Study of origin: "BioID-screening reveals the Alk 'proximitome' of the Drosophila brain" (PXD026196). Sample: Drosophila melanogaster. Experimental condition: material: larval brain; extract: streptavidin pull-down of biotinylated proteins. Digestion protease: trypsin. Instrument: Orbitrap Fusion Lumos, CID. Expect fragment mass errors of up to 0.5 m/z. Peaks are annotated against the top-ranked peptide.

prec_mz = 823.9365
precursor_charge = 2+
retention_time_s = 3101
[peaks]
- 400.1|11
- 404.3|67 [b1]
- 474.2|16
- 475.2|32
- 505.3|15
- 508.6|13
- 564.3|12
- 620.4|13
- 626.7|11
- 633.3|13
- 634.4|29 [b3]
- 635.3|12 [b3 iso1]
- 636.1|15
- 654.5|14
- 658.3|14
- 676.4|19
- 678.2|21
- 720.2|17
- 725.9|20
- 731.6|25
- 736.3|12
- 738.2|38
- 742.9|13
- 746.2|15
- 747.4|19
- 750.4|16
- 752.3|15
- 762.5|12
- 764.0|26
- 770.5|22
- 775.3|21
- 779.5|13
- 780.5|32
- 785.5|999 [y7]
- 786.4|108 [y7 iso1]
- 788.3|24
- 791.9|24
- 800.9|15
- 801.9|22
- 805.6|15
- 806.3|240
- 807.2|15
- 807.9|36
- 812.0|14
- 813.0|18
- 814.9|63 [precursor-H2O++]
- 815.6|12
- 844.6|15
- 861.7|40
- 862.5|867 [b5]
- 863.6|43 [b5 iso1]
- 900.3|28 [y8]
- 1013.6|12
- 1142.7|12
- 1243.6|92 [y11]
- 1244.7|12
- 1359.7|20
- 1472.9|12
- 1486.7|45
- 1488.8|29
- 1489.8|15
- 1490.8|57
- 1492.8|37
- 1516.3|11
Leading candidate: (+304.21)-VTEIDPGQQEAR - high
Modifications: a TMTpro tag on the N-terminus
Precursor error: -0.7 ppm
Share of listed intensity explained: 64%
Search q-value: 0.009
Protein: Tetratricopeptide repeat protein 1 (Ttc1, Q9VEV3)
Location: 193-204
Order taken from the database: T2-E3, P6-R12